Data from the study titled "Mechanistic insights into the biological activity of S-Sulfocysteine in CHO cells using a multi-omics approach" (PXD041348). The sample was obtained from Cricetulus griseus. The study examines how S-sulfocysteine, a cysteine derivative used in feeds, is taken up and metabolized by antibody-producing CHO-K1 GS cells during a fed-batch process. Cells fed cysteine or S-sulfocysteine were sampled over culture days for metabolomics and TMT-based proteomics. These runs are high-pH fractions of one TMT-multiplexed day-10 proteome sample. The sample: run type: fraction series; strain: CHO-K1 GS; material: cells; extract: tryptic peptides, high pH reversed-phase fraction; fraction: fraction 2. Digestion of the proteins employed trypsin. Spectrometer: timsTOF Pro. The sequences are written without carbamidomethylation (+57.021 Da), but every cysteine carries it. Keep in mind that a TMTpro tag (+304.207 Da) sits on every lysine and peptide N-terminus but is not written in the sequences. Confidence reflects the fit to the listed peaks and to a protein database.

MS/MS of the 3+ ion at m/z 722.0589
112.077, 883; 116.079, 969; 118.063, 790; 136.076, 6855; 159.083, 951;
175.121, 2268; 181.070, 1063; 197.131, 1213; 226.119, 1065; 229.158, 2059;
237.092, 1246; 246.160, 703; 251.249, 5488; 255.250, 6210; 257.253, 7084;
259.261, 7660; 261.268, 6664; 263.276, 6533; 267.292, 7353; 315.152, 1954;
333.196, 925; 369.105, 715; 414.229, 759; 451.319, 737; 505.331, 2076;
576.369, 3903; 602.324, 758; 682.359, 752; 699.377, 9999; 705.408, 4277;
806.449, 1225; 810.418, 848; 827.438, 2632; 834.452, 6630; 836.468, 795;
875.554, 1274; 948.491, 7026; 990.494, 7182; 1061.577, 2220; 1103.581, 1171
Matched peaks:
  175.121 y1
  246.160 y2
  602.324 y5
  699.377 y6
  827.438 y7
  414.229 y7(2+)
  990.494 y8
  1103.581 y9
  505.331 b2
  576.369 b3
  705.408 b4
  834.452 b5
  948.491 b6
  1061.577 b7
  682.359 y6-17
  810.418 y7-17
  226.119 int QP
  136.076 imm. Y
Peptide candidates:
1. SLAEENLLYQPQLDAR, confident, 99%
PTMs: only the fixed ones; Theoretical neutral mass: 2163.1496 Da; Precursor error: +2.4 ppm; Intensity explained: 49%; Observed mass: 2163.155 Da; Order taken from the database: S1-L2, Q12-D14